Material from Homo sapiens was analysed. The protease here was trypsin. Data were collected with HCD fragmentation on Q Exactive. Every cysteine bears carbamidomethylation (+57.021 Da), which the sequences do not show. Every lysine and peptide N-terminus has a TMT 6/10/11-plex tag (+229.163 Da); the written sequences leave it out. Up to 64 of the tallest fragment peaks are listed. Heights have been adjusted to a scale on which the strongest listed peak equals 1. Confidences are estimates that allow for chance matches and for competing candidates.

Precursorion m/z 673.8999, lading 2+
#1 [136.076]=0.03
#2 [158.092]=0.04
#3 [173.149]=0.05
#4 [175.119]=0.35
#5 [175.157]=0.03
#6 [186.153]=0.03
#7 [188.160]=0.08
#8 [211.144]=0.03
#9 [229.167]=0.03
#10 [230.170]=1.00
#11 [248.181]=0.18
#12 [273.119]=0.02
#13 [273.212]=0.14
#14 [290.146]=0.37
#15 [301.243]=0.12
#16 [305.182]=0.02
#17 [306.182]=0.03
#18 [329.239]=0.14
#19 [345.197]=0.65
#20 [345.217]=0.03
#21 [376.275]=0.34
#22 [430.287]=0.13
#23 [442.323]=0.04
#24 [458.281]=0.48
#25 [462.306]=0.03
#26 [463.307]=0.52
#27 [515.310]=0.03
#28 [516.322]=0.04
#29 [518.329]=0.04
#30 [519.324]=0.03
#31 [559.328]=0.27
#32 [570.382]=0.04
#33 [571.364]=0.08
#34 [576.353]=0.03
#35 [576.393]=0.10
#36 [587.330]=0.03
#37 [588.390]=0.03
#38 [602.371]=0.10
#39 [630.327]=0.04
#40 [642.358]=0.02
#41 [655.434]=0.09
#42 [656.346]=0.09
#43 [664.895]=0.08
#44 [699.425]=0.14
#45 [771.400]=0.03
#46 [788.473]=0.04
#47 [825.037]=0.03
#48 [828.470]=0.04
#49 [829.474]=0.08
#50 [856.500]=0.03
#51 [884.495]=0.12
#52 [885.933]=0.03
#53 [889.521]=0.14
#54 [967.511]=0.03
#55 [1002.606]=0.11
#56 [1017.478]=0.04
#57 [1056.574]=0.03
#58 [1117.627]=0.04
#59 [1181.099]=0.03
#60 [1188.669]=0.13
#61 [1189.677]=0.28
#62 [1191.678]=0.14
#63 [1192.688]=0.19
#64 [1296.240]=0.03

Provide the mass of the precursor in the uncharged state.
Applying (m/z − 1.00728) × 2 yields 1345.785 Da.

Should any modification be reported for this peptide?
No, nothing to report.

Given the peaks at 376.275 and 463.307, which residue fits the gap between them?
The gap comes to 87.032. The residue that fits is serine (S), residue mass 87.032.

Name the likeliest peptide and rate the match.
  DLTDPISK, almost certain

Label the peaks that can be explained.
211.144 → int. PI
230.170 → tag ion
345.197 → b1
376.275 → y1
430.287 → a2
458.281 → b2
463.307 → y2
559.328 → b3
576.393 → y3
655.434 → y4-H2O
656.346 → b4-H2O
664.895 → p-H2O(2+)
771.400 → b5
788.473 → y5
856.500 → a6
884.495 → b6
889.521 → y6
1002.606 → y7

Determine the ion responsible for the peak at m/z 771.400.
m/z 771.400 is b5: the first 5 residues (DLTDP), charge 1+.

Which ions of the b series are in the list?
b1, b2, b3, b5 and b6.

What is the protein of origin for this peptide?
Envoplakin (EVPL, Q92817), residues 1981 to 1988.